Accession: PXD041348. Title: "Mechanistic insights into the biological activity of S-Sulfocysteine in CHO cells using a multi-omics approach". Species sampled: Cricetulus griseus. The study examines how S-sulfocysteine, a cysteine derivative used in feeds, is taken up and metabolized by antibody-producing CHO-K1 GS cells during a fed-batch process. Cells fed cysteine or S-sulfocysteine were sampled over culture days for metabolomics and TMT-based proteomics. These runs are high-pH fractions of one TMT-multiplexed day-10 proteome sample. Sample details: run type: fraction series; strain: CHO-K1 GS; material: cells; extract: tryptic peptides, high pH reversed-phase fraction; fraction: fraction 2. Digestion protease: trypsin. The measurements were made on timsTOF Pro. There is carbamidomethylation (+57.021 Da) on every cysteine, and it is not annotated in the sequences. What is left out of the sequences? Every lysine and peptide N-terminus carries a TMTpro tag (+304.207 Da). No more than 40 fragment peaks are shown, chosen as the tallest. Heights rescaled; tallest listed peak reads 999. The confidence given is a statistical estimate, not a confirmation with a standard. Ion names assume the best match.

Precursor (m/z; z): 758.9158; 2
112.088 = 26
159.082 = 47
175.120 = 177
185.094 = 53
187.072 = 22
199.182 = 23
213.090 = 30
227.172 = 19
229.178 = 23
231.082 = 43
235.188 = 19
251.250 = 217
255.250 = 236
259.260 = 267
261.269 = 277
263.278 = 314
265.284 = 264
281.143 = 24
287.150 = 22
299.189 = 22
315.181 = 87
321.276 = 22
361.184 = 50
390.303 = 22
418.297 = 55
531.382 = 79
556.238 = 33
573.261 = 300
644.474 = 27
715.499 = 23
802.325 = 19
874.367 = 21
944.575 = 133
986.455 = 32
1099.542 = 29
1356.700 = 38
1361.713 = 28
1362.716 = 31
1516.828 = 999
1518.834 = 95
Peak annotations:
| m/z | ion |
|---|---|
| 175.120 | y1 +R |
| 361.184 | y3 +AD |
| 573.261 | y5 +PD |
| 802.325 | y7 +ND |
| 986.455 | y9 +LA |
| 1099.542 | y10 +I |
| 418.297 | b1 +I |
| 531.382 | b2 +I |
| 644.474 | b3 +L |
| 715.499 | b4 +A |
| 944.575 | b6 +ND |
| 556.238 | y5-NH3 |
| 390.303 | a1 |
| 1516.828 | p |
| 112.088 | R-NH3 immonium |
Proposed sequence: IILANDPDADR (prob. 99%)
Modifications: only the fixed ones
Bond coverage: 7 of 10
Protein: Phosphoglucomutase-2 (Pgm2, G3IFE7)
Location: 325-335
Order not shown by the fragments: N5-D6, P7-D8, A9-D10